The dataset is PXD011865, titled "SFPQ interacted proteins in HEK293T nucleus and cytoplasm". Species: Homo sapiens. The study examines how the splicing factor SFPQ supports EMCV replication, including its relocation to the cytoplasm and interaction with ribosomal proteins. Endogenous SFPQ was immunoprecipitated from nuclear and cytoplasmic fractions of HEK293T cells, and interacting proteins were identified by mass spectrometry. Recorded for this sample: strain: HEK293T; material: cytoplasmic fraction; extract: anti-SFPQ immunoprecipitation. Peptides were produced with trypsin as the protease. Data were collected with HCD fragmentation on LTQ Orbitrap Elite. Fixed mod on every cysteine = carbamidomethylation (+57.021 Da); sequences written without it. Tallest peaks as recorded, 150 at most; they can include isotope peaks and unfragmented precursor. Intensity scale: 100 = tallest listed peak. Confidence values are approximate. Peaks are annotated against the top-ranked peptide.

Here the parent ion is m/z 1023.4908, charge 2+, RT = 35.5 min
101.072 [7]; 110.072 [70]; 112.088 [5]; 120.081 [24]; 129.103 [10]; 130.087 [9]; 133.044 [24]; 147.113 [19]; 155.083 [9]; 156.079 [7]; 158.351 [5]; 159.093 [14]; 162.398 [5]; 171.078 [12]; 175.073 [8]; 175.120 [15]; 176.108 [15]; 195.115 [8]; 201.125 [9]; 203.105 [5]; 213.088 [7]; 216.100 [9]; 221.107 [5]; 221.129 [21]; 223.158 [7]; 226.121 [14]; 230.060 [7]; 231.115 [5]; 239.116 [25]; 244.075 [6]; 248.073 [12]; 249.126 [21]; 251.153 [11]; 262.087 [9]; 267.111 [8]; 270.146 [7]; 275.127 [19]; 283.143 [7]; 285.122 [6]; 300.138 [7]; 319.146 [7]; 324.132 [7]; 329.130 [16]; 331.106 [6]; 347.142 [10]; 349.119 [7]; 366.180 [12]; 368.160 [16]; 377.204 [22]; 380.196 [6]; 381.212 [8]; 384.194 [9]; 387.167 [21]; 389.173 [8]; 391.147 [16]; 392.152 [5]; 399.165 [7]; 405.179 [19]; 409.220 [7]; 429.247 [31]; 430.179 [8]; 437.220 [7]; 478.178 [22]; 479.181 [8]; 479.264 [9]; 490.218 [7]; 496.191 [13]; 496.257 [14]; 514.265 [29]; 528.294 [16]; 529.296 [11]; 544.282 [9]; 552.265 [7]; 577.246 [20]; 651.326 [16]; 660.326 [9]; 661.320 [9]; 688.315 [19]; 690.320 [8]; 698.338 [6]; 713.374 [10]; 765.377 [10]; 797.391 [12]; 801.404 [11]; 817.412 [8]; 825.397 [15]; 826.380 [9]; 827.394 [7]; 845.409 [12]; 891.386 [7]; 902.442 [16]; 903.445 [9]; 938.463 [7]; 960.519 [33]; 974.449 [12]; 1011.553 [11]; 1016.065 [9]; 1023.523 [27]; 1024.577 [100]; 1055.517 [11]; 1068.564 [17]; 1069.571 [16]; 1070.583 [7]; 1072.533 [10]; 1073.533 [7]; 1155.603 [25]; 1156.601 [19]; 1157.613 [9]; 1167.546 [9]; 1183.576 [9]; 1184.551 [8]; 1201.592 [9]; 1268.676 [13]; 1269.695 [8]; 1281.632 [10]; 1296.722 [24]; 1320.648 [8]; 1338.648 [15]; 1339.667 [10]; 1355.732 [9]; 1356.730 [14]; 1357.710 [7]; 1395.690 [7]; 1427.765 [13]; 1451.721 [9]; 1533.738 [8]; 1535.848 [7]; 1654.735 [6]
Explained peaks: y(1) 147.113 | y(3) 377.204 | y(4) 514.265 | y(5) 651.326 | y(6) 765.377 | y(7) 902.442 | y(9) 1072.533 | y(10) 1201.592 | y(11) 1338.648 | y(12) 1451.721 | b(2) 249.126 | b(4) 496.191 | b(7) 845.409 | b(8) 974.449 | b(11) 1281.632 | b(12)(2+) 698.338 | y(1)-H2O 129.103 | y(1)-NH3 130.087 | y(4)-H2O 496.257 | y(9)-NH3 1055.517 | y(10)-H2O 1183.576 | y(10)-NH3 1184.551 | y(11)-H2O 1320.648 | y(11)-NH3(2+) 661.320 | y(13)-NH3 1533.738 | b(2)-H2O 231.115 | b(3)-H2O 391.147 | b(4)-H2O 478.178 | b(5)-H2O 577.246 | b(6)-H2O 690.320 | b(7)-H2O 827.394 | b(14)-H2O(2+) 826.380 | a(2) 221.129 | a(7) 817.412 | int(HEG) 324.132 | int(CSV-H2O) 329.130 | int(CSV) 347.142 | int(TCS) 349.119 | int(HTE) 368.160 | int(LHE) 380.196 | int(HNH) 389.173 | int(LHEG) 437.220 | int(VLHE) 479.264 | int(NHHT) 490.218 | immonium H 110.072 | immonium F 120.081 | immonium C(cam) 133.044 | b(3)-H2O M+1 392.152 | b(4)-H2O M+1 479.181 | y(7) M+1 903.445 | y(9) M+1 1073.533
Match: FTCSVLHEGLHNHHTEK - 99%
Modifications: only the fixed ones; Molecular formula: C88H132N28O27S; Precursor mass error: +6.5 ppm; Matched intensity: 41%; Backbone bonds with an ion: 12 of 16; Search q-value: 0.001; Observed mass: 2044.967 Da; Order not shown by the fragments: F1-T2, C3-S4, G9-L10, T15-E16